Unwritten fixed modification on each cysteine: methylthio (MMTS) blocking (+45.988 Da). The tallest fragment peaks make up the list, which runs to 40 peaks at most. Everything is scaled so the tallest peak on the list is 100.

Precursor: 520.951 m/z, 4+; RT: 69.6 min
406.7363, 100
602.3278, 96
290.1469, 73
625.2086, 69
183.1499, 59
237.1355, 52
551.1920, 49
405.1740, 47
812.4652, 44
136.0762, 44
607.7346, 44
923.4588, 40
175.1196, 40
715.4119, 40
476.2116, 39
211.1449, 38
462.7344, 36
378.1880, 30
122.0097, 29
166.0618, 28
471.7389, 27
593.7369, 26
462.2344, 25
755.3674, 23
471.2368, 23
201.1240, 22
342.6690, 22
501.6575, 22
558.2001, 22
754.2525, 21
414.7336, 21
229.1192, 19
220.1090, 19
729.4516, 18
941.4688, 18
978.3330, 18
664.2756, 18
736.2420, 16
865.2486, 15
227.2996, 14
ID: VHKECCHGDLLECADDR
Match confidence: 0.99
Modified residues: only the fixed ones
Calculated monoisotopic mass: 2079.7763 Da
From protein: Albumin (ALB, P02769)
Labelled peaks: 175.12 [y1], 290.15 [y2], 405.17 [y3], 476.21 [y4], 625.21 [y5], 754.25 [y6], 237.14 [b2], 551.19 [b9++], 607.73 [b10++], 664.28 [b11++], 736.24 [y6-H2O]

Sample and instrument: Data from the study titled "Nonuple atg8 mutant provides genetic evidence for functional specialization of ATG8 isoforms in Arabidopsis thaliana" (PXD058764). Sample from Arabidopsis thaliana. Experimental condition: strain: Col-0; material: seedlings, 7-day-old; extract: streptavidin pull-down of biotinylated proteins, on-bead trypsin digest. Digestion was done with trypsin. The instrument in this experiment was Orbitrap Exploris 480; ions were fragmented by HCD.